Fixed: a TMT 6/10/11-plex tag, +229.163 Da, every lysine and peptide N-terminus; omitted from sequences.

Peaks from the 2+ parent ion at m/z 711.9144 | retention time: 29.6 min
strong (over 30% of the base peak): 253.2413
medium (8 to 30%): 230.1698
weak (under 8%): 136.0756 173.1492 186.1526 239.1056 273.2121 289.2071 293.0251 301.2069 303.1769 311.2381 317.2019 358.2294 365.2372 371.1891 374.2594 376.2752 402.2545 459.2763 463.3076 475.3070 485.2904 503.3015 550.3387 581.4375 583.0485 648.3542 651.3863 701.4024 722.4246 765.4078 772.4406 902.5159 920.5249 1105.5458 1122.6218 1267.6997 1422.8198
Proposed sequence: ATTPTATSSK - high
Modifications: only the fixed ones
Elemental formula: C55[13C]8H109N13[15N]2O21
Monoisotopic mass: 1421.8132 Da
Mass error: +0.8 ppm
Share of listed intensity explained: 35%
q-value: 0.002
From protein: Mucin-5B (MUC5B, Q9HC84)
Taxon: Homo sapiens
Peptide ends: one end was not made by the enzyme
Order not fixed by the main ion series: P4-T5
Fragment assignments: {"230.1698": "cleaved tag", "273.2121": "a(1)+", "301.2069": "b(1)+", "371.1891": "internal-TPTA", "374.2594": "a(2)+", "376.2752": "y(1)+", "402.2545": "b(2)+", "463.3076": "y(2)+", "475.3070": "a(3)+", "485.2904": "b(3)-H2O+", "503.3015": "b(3)+", "550.3387": "y(3)+", "651.3863": "y(4)+", "701.4024": "b(5)+", "722.4246": "y(5)+", "772.4406": "b(6)+", "902.5159": "y(7)-H2O+", "920.5249": "y(7)+", "1122.6218": "y(9)+", "1422.8198": "prec+"}

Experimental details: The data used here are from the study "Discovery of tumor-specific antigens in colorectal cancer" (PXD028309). This one is from Homo sapiens. Sample conditions: material: colon tissue (tumor and matched normal adjacent tissue); clinical group: colorectal cancer patient; extract: MHC class I immunoprecipitation (W6/32); tmt channels: normal adjacent tissue (126) and tumor (127N). Proteolysis was carried out with trypsin. The mass spectrometer was Orbitrap Exploris 480.